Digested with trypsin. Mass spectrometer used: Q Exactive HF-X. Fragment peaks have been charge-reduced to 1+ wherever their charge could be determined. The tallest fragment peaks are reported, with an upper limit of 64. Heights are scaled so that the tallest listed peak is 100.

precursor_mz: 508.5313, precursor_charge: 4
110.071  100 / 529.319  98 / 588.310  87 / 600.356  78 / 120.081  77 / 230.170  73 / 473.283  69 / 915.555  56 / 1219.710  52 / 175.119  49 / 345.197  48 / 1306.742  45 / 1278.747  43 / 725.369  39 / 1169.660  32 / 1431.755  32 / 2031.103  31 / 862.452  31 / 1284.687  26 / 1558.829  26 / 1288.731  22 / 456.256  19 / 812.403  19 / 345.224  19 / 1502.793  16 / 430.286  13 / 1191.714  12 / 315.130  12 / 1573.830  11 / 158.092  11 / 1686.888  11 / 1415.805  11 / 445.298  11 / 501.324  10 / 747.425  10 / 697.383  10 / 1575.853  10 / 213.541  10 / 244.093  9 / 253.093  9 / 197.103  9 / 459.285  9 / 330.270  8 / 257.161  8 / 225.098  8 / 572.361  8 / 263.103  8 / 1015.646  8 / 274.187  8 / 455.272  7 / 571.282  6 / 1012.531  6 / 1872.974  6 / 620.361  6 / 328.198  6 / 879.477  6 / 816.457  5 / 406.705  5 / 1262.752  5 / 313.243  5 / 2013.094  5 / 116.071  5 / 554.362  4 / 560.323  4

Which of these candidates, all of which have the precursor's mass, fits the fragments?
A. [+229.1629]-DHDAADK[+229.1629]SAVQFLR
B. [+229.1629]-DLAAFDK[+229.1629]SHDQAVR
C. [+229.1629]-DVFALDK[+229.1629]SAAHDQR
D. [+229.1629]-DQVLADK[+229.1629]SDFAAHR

(B)
b and y ion matches: 4 for A, 22 for B, 3 for C and 4 for D.

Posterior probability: 99%
Ion assignments:
- immonium H, 110.071
- immonium F, 120.081
- y1-NH3, 158.092
- y1, 175.119
- SH-CO internal, 197.103
- SH internal, 225.098
- whole tag, 230.170
- DQ internal, 244.093
- HD internal, 253.093
- y2-NH3, 257.161
- FD internal, 263.103
- y2, 274.187
- DQA internal, 315.130
- y3-NH3, 328.198
- b1, 345.197
- y3, 345.224
- y7++, 406.705
- a2, 430.286
- K[+229.1629]S internal, 445.298
- y4-H2O, 455.272
- y4-NH3, 456.256
- y4, 473.283
- a3, 501.324
- b3, 529.319
- DK[+229.1629]S internal, 560.323
- y5-NH3, 571.282
- a4, 572.361
- y5, 588.310
- b4, 600.356
- FDK[+229.1629] internal, 620.361
- DK[+229.1629]SH internal, 697.383
- y6, 725.369
- b5, 747.425
- y7, 812.403
- b6, 862.452
- y8, 1169.660
- a7, 1191.714
- b7, 1219.710
- a8, 1278.747
- y9, 1284.687
- b8-H2O, 1288.731
- b8, 1306.742
- y10, 1431.755
- y11, 1502.793
- b10, 1558.829
- y12, 1573.830
- b11, 1686.888
- prec, 2031.103